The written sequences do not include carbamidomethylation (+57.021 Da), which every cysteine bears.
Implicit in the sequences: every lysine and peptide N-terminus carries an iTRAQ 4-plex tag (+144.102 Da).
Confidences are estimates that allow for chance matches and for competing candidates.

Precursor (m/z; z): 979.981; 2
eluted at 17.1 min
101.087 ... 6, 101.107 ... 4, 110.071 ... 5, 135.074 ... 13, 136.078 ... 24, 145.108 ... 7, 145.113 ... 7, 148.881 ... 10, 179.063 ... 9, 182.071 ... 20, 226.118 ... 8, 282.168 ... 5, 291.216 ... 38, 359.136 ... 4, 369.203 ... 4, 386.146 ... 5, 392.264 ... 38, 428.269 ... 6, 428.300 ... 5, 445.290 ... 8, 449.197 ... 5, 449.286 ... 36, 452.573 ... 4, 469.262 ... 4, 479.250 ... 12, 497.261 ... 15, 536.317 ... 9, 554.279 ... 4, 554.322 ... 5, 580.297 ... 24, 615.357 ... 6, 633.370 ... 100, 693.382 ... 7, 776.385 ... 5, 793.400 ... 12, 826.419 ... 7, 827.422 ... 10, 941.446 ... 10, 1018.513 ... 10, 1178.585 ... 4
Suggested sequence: HSQTIDDPQCPSGTK
Assignment confidence: 99%
Mods: only the fixed ones | Elemental formula: C75[13C]6H131N23[15N]2O29S | Cleavages seen: 11 of 14 | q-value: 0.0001 | Neutral mass: 1957.947 Da | Stretches of unproven order: T4-D6, P8-Q9
Peaks accounted for: 633.370 y5, 392.264 y2, 291.216 y1, 449.286 y3, 580.297 b4-H2O, 497.261 b3, 793.400 y6, 479.250 b3-H2O, 941.446 b7, 1018.513 y8, 536.317 y4, 226.118 internal PQ, 693.382 b5-H2O, 826.419 b6, 615.357 y5-H2O, 110.071 imm(H), 282.168 b1, 369.203 b2, 469.262 a3

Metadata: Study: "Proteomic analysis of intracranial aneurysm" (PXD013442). Organism: Homo sapiens. Conditions of this sample: material: brain vessel tissue; groups in itraq mix: control and three intracranial aneurysm subgroups (pooled). The proteins underwent trypsin digestion. Instrument and fragmentation method: LTQ Orbitrap, HCD.